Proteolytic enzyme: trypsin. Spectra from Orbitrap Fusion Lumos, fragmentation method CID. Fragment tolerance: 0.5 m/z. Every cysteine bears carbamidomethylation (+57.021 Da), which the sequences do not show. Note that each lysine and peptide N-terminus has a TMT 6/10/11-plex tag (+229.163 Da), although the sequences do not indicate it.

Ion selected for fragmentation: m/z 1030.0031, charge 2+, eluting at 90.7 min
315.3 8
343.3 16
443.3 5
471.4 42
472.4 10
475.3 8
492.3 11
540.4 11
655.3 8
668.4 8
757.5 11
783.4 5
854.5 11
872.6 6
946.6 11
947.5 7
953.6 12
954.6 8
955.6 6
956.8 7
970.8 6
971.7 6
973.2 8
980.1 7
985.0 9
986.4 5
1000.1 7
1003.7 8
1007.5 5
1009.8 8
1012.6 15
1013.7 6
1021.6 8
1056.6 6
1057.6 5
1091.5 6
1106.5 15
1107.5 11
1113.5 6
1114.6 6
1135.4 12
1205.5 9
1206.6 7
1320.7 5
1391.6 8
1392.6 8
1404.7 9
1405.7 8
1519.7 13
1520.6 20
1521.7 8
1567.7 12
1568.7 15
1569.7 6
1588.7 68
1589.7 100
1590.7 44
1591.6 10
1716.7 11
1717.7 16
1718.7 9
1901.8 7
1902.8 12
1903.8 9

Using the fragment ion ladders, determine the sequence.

At charge 2+, a precursor m/z of 1030.0031 gives a neutral mass of 2057.992 Da.

y ions, from the C-terminus, starting at water plus a proton (19.018):
y? 492.3: +473.3 = an unassigned stretch
y? 655.3: +163.0 = Y
y? 783.4: +128.1 = Q
y? 946.6: +163.2 = Y
y? 1106.5: +159.9 = C(+57.02)
y? 1205.5: +99.0 = V
y? 1391.6: +186.1 = W
y? 1519.7: +128.1 = possibly Q, or A + G
y? 1588.7: +69.0 = an unassigned stretch
y? 1716.7: +128.0 = Q
End of the y ladder to MH+: 342.3 = L/I with the terminal +229.16

With a proton (1.007) as the starting point, the b ladder from the N-terminus reads:
b1 343.3: +342.3 = L/I with the terminal +229.16
b2 471.4: +128.1 = Q
b? 540.4: +69.0 = an unassigned stretch
b? 668.4: +128.0 = possibly Q, or A + G
b? 854.5: +186.1 = W
b? 953.6: +99.1 = V
b? 1113.5: +159.9 = C(+57.02)
b? 1404.7: +291.2 = possibly C(+57.02) + M, or Q + Y
b? 1567.7: +163.0 = Y
MH+ - H2O - last b ion: 473.3 = an unassigned stretch

So far the sequence reads LQ[69.0 Da][128.0 Da]WVCYQY[473.3 Da], with masses in place of the unread parts. Any L could be I.

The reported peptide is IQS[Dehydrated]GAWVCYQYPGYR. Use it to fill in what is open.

69.0 Da is S[Dehydrated], whose residues add up to 69.021.
128.0 Da is GA, whose residues add up to 128.059.
473.3 Da is PGYR, whose residues add up to 473.239.
Whole peptide: calculated 2057.998 Da, measured 2057.992.

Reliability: 90%
Peak assignments:
| m/z | ion |
|---|---|
| 492.3 | y4+ |
| 655.3 | y5+ |
| 783.4 | y6+ |
| 946.6 | y7+ |
| 1106.5 | y8+ |
| 1205.5 | y9+ |
| 1391.6 | y10+ |
| 1519.7 | y12+ |
| 1588.7 | y13+ |
| 1716.7 | y14+ |
| 343.3 | b1+ |
| 471.4 | b2+ |
| 540.4 | b3+ |
| 668.4 | b5+ |
| 854.5 | b6+ |
| 953.6 | b7+ |
| 1113.5 | b8+ |
| 1404.7 | b10+ |
| 1567.7 | b11+ |
| 475.3 | y4-NH3+ |
| 315.3 | a1+ |
| 443.3 | a2+ |
| 472.4 | b2+ 13C |
| 947.5 | y7+ 13C |
| 954.6 | b7+ 13C |
| 1107.5 | y8+ 13C |
| 1206.6 | y9+ 13C |
| 1392.6 | y10+ 13C |
| 1405.7 | b10+ 13C |